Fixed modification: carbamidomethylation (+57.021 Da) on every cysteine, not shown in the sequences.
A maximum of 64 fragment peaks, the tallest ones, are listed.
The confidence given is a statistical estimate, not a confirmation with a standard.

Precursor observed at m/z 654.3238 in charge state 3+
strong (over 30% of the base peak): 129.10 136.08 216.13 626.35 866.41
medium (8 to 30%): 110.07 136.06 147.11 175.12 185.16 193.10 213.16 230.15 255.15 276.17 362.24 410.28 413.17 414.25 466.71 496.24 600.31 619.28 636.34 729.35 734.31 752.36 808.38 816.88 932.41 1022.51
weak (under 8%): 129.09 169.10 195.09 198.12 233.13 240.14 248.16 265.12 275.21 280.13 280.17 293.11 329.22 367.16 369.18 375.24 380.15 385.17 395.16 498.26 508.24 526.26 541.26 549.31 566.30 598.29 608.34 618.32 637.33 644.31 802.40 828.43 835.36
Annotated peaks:
175.12	y_1+
230.15	b_2+
329.22	b_3+
375.24	y_3+
566.30	y_9++
600.31	y_5-H2O+
618.32	y_5+
729.35	b_12++
752.36	y_12++
808.38	y_13-NH3++
816.88	y_13++
866.41	y_14++
Possible identities:
1. TKVENEELRDENESLR (99%)
Modifications: none; Precursor mass error: -0.1 ppm; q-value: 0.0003; Protein match: GTPase-activating protein GYP5 (NCU08499, Q7RUP0); Residues: 827-842; Neutral mass: 1959.950 Da; Order taken from the database: T1-K2, N5-E7, L8-E11, S14-L15

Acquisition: Biological source: Neurospora crassa. Sample conditions: strain: FGSC 2489; genotype: wild type; medium: Vogel's salts, pre-grown on 2% sucrose; treatment: D-xylose; dose: 2 mM; time: 2 minute. Proteins were cut into peptides with trypsin. Instrument used: Q Exactive.